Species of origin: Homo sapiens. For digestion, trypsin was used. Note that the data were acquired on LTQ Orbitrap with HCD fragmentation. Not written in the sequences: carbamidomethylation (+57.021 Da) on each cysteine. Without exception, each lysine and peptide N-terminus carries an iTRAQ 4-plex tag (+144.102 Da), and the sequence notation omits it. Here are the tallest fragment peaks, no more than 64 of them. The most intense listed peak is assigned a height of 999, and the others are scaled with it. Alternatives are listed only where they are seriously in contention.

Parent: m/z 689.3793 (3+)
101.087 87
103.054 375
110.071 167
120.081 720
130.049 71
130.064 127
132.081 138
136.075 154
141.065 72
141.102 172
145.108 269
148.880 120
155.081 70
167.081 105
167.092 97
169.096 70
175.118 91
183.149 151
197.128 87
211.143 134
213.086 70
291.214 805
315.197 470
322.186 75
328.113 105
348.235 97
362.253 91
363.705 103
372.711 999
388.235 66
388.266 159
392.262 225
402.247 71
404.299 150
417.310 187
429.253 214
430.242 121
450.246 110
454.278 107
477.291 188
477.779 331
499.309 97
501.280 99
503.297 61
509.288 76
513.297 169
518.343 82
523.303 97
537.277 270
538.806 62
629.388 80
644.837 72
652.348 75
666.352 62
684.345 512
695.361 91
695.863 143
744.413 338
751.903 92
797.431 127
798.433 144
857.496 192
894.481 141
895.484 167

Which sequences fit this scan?
1. KPDDLPAFPLFSAFGR [confident, 99%]

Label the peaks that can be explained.
F immonium: 120.081
PA-CO internal: 141.102
intact tag: 145.108
PA internal: 169.096
y1: 175.118
LP-CO internal: 183.149
LP internal: 211.143
PD internal: 213.086
b3^2: 315.197
PDD internal: 328.113
b4-H2O^2: 363.705
b4^2: 372.711
b1: 417.310
b5^2: 429.253
y4: 450.246
b6^2: 477.779
b7^2: 513.297
y5: 537.277
b3: 629.388
y6: 684.345
b4: 744.413
y7: 797.431
b5: 857.496
y8: 894.481

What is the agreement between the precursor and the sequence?
The calculated value is m/z 689.3820, and the resulting error is -3.8 ppm.

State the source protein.
Choline transporter-like protein 2 (SLC44A2, Q8IWA5), residues 481 to 496.